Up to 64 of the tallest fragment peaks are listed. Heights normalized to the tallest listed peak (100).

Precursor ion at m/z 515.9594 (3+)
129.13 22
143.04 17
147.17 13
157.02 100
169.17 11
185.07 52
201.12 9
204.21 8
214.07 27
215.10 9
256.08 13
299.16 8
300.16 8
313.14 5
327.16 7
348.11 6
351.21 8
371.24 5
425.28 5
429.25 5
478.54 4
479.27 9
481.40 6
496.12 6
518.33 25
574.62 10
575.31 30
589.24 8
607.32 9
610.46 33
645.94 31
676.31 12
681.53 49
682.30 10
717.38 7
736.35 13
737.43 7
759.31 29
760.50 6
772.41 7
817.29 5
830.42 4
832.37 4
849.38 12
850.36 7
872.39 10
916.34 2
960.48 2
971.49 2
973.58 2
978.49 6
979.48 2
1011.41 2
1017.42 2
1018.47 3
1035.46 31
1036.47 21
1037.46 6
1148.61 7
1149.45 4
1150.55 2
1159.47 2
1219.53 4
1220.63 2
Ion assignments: 147.17 y1; 157.02 a2; 185.07 b2; 204.21 y2; 256.08 b3; 299.16 a4; 327.16 b4; 351.21 y3; 425.28 y7++; 479.27 y4; 518.33 y9++; 575.31 y10++; 607.32 y5; 610.46 y11++; 645.94 y12++; 681.53 y13++; 736.35 y6; 737.43 y6 isotope; 832.37 y7-NH3; 849.38 y7; 850.36 y7 isotope; 960.48 y8-H2O; 978.49 y8; 979.48 y8 isotope; 1018.47 y9-NH3; 1035.46 y9; 1036.47 y9 isotope; 1148.61 y10; 1149.45 y10 isotope; 1219.53 y11; 1220.63 y11 isotope
Peptide: ALAAALGQ[Deamidated]IEKQFGK - 98%
PTMs: deamidation on Q8
Explained intensity: 66%
Neutral mass: 1544.856 Da

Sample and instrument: The enzyme used for digestion was trypsin. Acquired on Orbitrap Fusion with HCD. Fragment m/z values are accurate only to about 0.5.